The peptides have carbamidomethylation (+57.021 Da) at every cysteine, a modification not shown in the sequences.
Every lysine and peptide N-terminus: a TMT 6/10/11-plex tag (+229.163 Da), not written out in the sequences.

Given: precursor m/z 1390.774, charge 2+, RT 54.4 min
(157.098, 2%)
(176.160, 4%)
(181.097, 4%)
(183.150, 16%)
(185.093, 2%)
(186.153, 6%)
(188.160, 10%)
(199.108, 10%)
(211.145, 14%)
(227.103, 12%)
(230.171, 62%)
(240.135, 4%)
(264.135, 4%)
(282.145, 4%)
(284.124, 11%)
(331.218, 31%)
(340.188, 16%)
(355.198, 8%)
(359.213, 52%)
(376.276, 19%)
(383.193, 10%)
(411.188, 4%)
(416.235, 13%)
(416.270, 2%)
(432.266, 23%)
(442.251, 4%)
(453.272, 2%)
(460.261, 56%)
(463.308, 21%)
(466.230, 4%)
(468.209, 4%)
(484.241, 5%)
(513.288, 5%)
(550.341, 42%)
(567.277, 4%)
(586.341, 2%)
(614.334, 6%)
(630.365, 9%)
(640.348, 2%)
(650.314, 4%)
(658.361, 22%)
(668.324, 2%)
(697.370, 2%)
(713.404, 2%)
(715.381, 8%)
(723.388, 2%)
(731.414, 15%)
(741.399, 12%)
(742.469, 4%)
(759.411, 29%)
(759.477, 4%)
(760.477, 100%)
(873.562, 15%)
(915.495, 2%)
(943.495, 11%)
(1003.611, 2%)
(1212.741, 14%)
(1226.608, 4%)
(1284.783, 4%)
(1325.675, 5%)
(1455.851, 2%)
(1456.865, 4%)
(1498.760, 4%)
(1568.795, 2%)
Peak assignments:
mz,ion
157.098,internal-GV
181.097,internal-TP-H2O
183.150,internal-PL-CO
185.093,internal-PS
199.108,internal-TP
211.145,internal-PL
227.103,internal-PE
230.171,intact tag
240.135,internal-AAP
264.135,internal-PSP-H2O
282.145,internal-PSP
284.124,internal-PEG
331.218,a1
340.188,internal-PLE
359.213,b1
376.276,y1
383.193,internal-TPSP
411.188,internal-PSPE
432.266,a2
442.251,b2-H2O
453.272,internal-PLEI
460.261,b2
463.308,y2
468.209,internal-PSPEG
484.241,internal-PTTPS
550.341,y3
567.277,internal-PSPEGV
630.365,a4
640.348,b4-H2O
658.361,b4
731.414,a5
741.399,b5-H2O
742.469,y5-H2O
759.411,b5
760.477,y5
873.562,y6
915.495,a7
943.495,b7
1212.741,y9
1226.608,b10
1325.675,b11
1455.851,y12
1456.865,y12 isotope
1568.795,b14
Sequence: ETPTTPSPEGVTAAPLEIPISSK, 99%
Bond coverage: 13 of 22
Protein's organism: Mus musculus
Precursor neutral mass: 2779.533 Da

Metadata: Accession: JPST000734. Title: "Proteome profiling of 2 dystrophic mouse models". Source organism: Mus musculus. Sample details: strain: C57BL/6 background; material: tibialis anterior muscle; health: mixed: healthy and Duchenne muscular dystrophy models; multiplexed genotypes: wild type, mdx, mdx52 (3 mice each); fraction: IEF fraction 29. Proteins were digested with trypsin. MS/MS on Q Exactive, fragmentation by HCD.